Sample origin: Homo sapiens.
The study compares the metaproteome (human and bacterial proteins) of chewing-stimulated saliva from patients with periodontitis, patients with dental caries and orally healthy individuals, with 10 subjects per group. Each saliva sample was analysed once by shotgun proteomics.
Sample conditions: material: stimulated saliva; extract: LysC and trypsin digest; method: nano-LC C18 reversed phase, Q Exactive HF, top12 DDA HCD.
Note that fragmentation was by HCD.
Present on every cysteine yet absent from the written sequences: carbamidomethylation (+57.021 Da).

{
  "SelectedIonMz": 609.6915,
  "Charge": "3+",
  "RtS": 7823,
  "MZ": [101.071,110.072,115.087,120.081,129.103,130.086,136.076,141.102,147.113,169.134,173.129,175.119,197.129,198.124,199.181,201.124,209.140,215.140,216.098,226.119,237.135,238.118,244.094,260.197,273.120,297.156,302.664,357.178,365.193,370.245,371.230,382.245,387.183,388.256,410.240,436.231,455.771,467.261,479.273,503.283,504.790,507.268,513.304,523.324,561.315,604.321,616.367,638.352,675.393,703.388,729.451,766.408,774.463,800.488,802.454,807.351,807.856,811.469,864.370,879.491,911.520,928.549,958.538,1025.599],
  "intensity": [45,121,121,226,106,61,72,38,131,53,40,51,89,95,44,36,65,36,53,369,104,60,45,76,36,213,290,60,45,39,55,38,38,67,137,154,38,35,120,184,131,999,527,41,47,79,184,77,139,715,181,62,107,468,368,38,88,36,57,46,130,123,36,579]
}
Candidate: HVGAAAPVVPQALIDQLK
Confidence: 99%
Backbone bonds with an ion: 15 of 17
Observed mass: 1826.053 Da
Order not shown by the fragments: H1-V2, G3-A4
Peak assignments:
101.071	imm. Q
110.072	imm. H
129.103	y1-H2O+
130.086	y1-NH3+
147.113	y1+
169.134	int(PV-CO)
197.129	int(PV)
198.124	int(PQ-CO)
209.140	a2+
216.098	int(DQ-CO)
226.119	int(PQ)
237.135	b2+
244.094	int(DQ)
260.197	y2+
297.156	int(PQA)
302.664	b7++
357.178	int(IDQ)
365.193	b4+
370.245	y3-H2O+
371.230	y3-NH3+
388.256	y3+
410.240	int(PQAL)
436.231	b5+
455.771	y8-H2O++
479.273	a6+
503.283	y4+
504.790	y9-NH3++
507.268	b6+
513.304	y9++
523.324	int(PQALI)
604.321	b7+
616.367	y5+
638.352	int(PQALID)
675.393	a8+
703.388	b8+
729.451	y6+
774.463	a9+
800.488	y7+
802.454	b9+
911.520	y8-NH3+
928.549	y8+
1025.599	y9+